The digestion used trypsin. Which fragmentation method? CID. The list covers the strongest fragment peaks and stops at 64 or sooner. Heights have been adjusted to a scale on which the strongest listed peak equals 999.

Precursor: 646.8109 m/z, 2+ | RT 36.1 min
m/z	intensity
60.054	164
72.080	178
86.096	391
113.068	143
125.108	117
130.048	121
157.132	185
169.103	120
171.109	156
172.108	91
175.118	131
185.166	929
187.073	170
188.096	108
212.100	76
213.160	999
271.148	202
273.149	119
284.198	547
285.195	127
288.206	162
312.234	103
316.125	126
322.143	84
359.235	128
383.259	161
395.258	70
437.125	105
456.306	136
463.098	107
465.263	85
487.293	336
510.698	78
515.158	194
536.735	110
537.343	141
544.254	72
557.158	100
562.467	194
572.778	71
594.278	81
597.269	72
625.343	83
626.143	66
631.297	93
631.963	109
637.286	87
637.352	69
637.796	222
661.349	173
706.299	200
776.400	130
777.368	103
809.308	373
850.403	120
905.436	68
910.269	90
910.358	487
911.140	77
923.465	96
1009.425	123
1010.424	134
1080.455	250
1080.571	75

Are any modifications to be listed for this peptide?
No modifications to list.

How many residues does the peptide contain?
12 residues in total.

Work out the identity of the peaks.
  72.080 V immonium
  86.096 L/I immonium
  175.118 y1
  185.166 a2
  187.073 internal GE
  213.160 b2
  284.198 b3
  383.259 b4
  597.269 y11²⁺
  637.796 precursor-H2O²⁺
  706.299 y6
  809.308 y7
  910.358 y8
  1009.425 y9
  1010.424 y9 isotope
  1080.455 y10

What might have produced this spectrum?
VIAVTCEDTGER, probability 99%

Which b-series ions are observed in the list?
b2, b3 and b4.

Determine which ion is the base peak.
At m/z 213.160 the ion is b2, which denotes the first 2 residues (VI), charge 1+.

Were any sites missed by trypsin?
It has none.

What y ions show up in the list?
y1, y6, y7, y8, y9, y10 and y11.